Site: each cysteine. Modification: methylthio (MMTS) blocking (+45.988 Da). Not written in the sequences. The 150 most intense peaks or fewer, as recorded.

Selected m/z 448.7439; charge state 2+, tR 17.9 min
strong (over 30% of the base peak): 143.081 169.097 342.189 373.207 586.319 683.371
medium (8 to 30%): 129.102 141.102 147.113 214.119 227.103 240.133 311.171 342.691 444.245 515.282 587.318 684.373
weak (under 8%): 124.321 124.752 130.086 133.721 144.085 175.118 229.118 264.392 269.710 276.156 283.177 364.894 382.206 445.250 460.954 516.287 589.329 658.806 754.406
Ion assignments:
- y7^2, 342.189
- b2, 143.081
- y3, 373.207
- y7, 683.371
- y6, 586.319
- internal AP, 169.097
- y5, 515.282
- internal AP-CO, 141.102
- y1, 147.113
- y7^2 isotope, 342.691
- internal AAP, 240.133
- b4, 311.171
- y4, 444.245
- y1-H2O, 129.102
- b3, 214.119
- internal PE, 227.103
- y6 isotope, 587.318
- y7 isotope, 684.373
- y1-NH3, 130.086
- y2, 276.156
- y8, 754.406
- a4, 283.177
- y5 isotope, 516.287
- b2 isotope, 144.085
- b5, 382.206
- y4 isotope, 445.250
Proposed peptide: AAAPAAAPEK 99%
Chemical formula: C39H65N11O13
Calculated mass: 895.4763 Da
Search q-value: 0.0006
Precursor neutral mass: 895.473 Da
Residues the ladder does not order: none

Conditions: The sample analysed here came from Marchantia polymorpha. Proteolysis was carried out with trypsin. Fragment spectra were generated by HCD and measured on Orbitrap Exploris 480.